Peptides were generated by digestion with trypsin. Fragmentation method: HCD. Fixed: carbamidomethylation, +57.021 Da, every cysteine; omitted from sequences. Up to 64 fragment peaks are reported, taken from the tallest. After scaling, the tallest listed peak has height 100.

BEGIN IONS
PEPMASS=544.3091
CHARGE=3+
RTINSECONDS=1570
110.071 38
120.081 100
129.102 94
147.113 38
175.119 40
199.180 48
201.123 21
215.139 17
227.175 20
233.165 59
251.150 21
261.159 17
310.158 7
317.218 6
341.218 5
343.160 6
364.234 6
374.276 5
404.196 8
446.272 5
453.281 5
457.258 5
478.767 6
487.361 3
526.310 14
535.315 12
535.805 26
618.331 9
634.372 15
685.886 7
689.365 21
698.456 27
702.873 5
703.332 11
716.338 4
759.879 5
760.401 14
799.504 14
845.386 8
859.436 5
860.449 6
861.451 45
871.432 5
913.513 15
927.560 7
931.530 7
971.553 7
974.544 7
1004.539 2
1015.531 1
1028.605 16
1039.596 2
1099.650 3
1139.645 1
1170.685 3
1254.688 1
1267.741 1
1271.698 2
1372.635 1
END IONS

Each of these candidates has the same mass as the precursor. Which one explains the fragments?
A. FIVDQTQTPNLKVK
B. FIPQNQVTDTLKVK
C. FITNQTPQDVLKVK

Best fit: A

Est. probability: 0.99
Matched peaks: y1 (147.113), y3 (374.276), y4 (487.361), y6 (698.456), y7 (799.504), y8 (927.560), y9 (1028.605), y11 (1271.698), y12^2 (685.886), b2 (261.159), y1-H2O (129.102), y6-NH3^2 (341.218), y10-NH3 (1139.645), a2 (233.165), internal VDQ (343.160), internal PNLK (453.281), immonium F (120.081)